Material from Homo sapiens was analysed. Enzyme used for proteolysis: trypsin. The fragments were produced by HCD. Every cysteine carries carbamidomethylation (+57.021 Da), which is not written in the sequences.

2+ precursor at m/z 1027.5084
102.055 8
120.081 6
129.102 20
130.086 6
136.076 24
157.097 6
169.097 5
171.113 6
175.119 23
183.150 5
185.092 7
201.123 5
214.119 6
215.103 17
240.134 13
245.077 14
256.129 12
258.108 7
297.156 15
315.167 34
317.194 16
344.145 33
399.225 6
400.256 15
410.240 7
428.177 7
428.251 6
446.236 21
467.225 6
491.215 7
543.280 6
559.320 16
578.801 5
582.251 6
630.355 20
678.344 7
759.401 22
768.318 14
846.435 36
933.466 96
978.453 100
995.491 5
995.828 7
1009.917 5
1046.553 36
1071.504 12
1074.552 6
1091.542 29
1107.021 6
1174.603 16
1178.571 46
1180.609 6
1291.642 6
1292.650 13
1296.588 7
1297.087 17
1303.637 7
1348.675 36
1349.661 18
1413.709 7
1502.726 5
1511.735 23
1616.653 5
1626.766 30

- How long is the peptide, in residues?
  19 residues long.

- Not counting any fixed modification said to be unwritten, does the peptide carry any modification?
  No, none.

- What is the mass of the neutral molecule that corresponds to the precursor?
  2053.002 Da, from (m/z − 1.00728) × 2.

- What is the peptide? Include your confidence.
  GSLGIDYGLSLPLGEDYER
Chance of being right: 99%
Lower-ranked matches: -

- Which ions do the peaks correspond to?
  102.055: imm. E
136.076: imm. Y
171.113: internal LG
175.119: y1
201.123: internal SL
240.134: b3-18
245.077: internal ED
297.156: b4-18
315.167: b4
399.225: internal LGID
400.256: a5
410.240: b5-18
428.251: b5
467.225: y3
543.280: b6
582.251: y4
768.318: y6
978.453: y8
1091.542: y9
1178.571: y10
1348.675: y12
1511.735: y13
1626.766: y14

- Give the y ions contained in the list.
  y1, y3, y4, y6, y8, y9, y10, y12, y13 and y14.